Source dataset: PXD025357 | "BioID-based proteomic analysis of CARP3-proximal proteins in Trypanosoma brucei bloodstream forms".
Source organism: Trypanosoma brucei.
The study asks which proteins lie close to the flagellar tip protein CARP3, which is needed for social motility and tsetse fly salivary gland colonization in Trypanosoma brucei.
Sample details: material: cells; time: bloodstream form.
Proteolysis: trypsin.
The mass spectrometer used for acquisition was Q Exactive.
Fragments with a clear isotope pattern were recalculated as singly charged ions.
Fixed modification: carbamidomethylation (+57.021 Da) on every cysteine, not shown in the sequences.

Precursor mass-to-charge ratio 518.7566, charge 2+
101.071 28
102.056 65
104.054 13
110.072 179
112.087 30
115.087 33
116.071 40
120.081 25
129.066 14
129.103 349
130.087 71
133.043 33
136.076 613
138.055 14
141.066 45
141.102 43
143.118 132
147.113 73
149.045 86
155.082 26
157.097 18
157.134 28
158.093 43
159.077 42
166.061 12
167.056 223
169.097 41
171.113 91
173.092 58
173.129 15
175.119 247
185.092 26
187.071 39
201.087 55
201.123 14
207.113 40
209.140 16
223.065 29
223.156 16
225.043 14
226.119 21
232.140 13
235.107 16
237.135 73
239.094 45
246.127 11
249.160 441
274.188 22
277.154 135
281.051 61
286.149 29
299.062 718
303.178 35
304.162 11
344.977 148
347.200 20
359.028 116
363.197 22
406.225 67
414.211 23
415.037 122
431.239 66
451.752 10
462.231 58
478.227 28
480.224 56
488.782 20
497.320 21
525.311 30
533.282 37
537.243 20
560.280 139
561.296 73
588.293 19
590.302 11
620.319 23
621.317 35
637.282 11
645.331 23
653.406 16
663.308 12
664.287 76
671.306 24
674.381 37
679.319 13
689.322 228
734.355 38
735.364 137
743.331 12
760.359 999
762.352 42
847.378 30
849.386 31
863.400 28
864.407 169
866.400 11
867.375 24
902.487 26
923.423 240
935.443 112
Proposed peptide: LYAEEQQR
Confidence: 99%
Mods: none
Formula: C44H69N13O16
Precursor error: +0.1 ppm
Intensity explained: 44%
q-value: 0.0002
Source protein: Cilia- and flagella-associated protein 45 (Tb08.4A8.180, Q57UZ3)
Protein positions: 287-294
Protein's organism: Trypanosoma brucei
Order not shown by the fragments: none
Peak assignments:
* 101.071 = immonium Q
* 102.056 = immonium E
* 112.087 = immonium R-NH3
* 136.076 = immonium Y
* 158.093 = y1-NH3
* 173.092 = int(AE-CO)
* 175.119 = y1
* 201.087 = int(AE)
* 207.113 = int(YA-CO)
* 235.107 = int(YA)
* 249.160 = a2
* 277.154 = b2
* 286.149 = y2-NH3
* 303.178 = y2
* 414.211 = y3-NH3
* 431.239 = y3
* 560.280 = y4
* 671.306 = y5-H2O
* 689.322 = y5
* 743.331 = y6-NH3
* 760.359 = y6
* 923.423 = y7